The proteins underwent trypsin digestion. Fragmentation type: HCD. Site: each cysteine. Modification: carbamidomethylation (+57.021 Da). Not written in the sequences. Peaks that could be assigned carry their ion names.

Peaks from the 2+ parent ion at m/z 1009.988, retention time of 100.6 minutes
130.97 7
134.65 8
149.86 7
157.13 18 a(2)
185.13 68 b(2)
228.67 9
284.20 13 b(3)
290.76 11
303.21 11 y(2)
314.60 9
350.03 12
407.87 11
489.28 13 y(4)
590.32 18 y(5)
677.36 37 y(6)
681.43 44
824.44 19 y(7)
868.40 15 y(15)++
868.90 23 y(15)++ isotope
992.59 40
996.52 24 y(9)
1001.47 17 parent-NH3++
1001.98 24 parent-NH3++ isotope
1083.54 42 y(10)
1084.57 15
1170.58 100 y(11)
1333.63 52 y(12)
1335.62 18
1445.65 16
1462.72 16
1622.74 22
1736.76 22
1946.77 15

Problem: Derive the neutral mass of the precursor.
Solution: Subtract 1.00728 from the m/z and multiply the result by 2: 2017.961 Da.

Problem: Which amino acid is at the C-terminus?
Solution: Lysine (K)

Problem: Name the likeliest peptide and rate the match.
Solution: ALVNCQYSSATFSTGERK (0.99)

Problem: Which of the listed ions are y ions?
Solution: y2, y4, y5, y6, y7, y9, y10, y11, y12 and y15.

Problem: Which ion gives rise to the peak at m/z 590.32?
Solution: At m/z 590.32: y(5), corresponding to the last 5 residues (TGERK), charge 1+.

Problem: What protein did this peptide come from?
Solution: Exosome complex component RRP41 (EXOSC4, Q9NPD3), residues 70 to 87.